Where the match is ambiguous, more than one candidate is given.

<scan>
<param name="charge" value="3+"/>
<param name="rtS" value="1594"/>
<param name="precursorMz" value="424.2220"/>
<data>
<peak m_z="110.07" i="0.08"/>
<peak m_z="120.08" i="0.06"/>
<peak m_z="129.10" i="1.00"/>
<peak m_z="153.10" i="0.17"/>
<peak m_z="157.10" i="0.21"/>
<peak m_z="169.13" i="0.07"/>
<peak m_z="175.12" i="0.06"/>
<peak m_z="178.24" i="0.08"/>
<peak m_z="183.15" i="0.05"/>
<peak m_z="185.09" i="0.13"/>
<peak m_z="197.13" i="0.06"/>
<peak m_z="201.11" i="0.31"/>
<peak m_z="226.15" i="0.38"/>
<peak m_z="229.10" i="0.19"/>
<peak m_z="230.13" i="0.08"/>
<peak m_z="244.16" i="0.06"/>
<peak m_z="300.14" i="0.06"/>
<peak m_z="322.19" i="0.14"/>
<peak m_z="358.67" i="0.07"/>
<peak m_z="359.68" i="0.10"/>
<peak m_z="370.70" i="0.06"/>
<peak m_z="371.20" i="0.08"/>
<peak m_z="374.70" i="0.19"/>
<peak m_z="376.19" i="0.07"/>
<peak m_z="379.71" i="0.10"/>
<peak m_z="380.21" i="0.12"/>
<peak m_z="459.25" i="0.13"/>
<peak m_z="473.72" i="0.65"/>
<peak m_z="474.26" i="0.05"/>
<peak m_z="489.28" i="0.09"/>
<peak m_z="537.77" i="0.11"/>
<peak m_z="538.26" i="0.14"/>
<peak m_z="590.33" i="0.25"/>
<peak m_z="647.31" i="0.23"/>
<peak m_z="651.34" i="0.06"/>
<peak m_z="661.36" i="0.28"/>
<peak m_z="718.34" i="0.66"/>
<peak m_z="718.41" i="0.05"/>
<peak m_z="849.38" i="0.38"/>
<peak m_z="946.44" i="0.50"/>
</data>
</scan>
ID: VPKPMAGMHFR
ID confidence: confident
Competing matches: none close
Error: -2.6 ppm | Explained intensity: 56% | Backbone bonds with an ion: 8 of 10 | Order not shown by the fragments: V1-P2, G7-M8
Assigned peaks: 718.34 = y6 | 473.72 = y8^2 | 946.44 = y8 | 849.38 = y7 | 226.15 = int PK | 201.11 = int PM-CO | 647.31 = y5 | 229.10 = int PM | 322.19 = y2 | 459.25 = y3 | 537.77 = y9^2 | 359.68 = y6^2 | 230.13 = y3^2 | 110.07 = immonium H | 169.13 = a2 | 300.14 = int PMA | 120.08 = immonium F | 175.12 = y1 | 197.13 = b2

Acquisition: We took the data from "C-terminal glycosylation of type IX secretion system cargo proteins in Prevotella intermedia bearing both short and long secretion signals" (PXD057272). Species: Prevotella intermedia ATCC 25611 = DSM 20706. Experimental condition: strain: ATCC 25611; medium: brain-heart infusion and tryptic soy broth with hemin, vitamin K and cysteine; time: 24 h growth. The sample was digested using trypsin. The spectra come from Orbitrap Fusion Lumos, and fragmentation was by HCD.